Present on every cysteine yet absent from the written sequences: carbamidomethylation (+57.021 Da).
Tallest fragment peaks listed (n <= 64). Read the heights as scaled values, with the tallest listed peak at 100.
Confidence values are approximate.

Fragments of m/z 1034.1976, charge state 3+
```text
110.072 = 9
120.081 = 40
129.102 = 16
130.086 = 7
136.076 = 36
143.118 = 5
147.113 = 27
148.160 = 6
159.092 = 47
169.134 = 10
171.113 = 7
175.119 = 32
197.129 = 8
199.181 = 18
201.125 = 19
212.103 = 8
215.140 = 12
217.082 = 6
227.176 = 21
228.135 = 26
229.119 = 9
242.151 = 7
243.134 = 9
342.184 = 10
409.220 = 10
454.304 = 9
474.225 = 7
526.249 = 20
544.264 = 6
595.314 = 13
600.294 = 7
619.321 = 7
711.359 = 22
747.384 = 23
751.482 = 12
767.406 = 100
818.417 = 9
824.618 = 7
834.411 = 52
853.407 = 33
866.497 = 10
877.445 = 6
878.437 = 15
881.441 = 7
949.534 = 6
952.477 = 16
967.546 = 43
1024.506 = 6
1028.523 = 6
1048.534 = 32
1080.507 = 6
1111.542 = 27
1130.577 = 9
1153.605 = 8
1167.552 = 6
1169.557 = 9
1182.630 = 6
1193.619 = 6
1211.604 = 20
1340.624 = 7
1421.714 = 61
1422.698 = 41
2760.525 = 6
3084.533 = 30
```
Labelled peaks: y1 +R 175.12; y3 +FS 409.22; y5 +SV 595.31; y7 +EE 853.41; y8 +V 952.48; y10 +LQ 1193.62; y12 +PM 1421.71; y12++ 711.36; b8 866.50; b9 +T 967.55; b2-NH3++ 120.08; b9-H2O 949.53; precursor-NH3+++ 1028.52; int(PML) 342.18; imm. W 159.09
Leading candidate: VRLEAPTVTPVTDNWPMLQVEESVFSR, probability 0.90
Molecular formula: C138H218N36O43S | Monoisotopic mass: 3099.5699 Da | Precursor mass error: +0.3 ppm | Explained intensity: 32% | Backbone bonds with an ion: 9 of 26 | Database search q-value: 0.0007 | Protein: Coatomer subunit alpha (Tb04.5D20.570, Q57UT0) | Position in protein: 776-802 | Order taken from the database: V1-V8, P10-W15, P16-M17, L18-Q19, S23-V24, F25-S26

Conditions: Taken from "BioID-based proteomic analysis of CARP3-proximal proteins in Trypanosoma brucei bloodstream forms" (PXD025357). In terms of species, the sample is from Trypanosoma brucei. Enzymatic digestion was performed using trypsin. Instrument | Q Exactive. The software merged each recognised isotope cluster into one peak at charge 1.